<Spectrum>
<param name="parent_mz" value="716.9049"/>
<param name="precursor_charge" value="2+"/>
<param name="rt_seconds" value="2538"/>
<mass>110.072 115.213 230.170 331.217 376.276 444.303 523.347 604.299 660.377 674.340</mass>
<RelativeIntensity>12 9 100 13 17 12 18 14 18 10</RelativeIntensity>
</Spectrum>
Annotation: tag ion at 230.17, b1 at 331.22, y1 at 376.28, b2 at 444.30, y2 at 523.35, b4 at 660.38
Matches:
1) (tmt)-TLTDSYFK(tmt) (prob. 99%)
Molecular formula: C61[13C]8H107N11[15N]2O19; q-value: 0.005; Species: Danio rerio; Neutral mass: 1431.795 Da; Stretches of unproven order: T3-D4, S5-Y6

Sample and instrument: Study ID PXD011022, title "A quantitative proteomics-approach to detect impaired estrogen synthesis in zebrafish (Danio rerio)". The sample material stems from Danio rerio. Experimental condition: material: liver; time: 21 days exposure. Enzymatic digestion was performed using trypsin. The instrument used was Q Exactive.